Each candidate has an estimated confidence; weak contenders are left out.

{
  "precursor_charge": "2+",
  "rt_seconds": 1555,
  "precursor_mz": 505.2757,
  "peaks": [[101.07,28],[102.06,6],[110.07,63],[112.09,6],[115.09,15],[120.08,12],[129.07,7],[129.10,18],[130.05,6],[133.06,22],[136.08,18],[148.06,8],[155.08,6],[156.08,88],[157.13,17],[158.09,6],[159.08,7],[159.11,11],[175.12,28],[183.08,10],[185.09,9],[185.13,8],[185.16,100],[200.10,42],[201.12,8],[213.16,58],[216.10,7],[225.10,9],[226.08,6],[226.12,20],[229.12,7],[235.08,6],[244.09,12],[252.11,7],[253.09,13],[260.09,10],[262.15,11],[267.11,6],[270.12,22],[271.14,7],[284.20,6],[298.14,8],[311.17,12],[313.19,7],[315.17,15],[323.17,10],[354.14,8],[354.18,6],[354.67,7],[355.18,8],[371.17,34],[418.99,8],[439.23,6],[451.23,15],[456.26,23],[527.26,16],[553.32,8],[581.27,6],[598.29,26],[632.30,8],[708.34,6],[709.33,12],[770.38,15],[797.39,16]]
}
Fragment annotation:
185.16  a2
156.08  y1
110.07  immonium H
213.16  b2
200.10  AQ internal
371.17  y3
101.07  immonium Q
598.29  y6
270.12  y2
157.13  LA-CO internal
797.39  y8
527.26  y5
315.17  VTN internal
253.09  y2-NH3
709.33  y7-NH3
185.13  LA internal
201.12  VT internal
354.14  y3-NH3
271.14  AQA internal
354.67  y7-H2O++
216.10  TN internal
129.07  AG internal
252.11  y2-H2O
313.19  LAQ internal
708.34  y7-H2O
284.20  b3
581.27  y6-NH3
Ranked matches:
#1 VLAQAGVTNH: 99%
Theoretical neutral mass: 1008.5352 Da
Error: +1.6 ppm
Matched intensity: 61%
Measured neutral mass: 1008.537 Da
Termini: one end was not made by the enzyme
Order not shown by the fragments: V1-L2, G6-V7

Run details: The sample was sourced from Synechococcus elongatus PCC 7942 = FACHB-805. Experimental condition: strain: PCC 7942; material: isolated thylakoid membranes; genotype: wild type; medium: BG11; treatment: growth light (40 µmol photons m-2 s-1); time: 14 days. The peptides result from digestion with trypsin. Instrument: Q Exactive.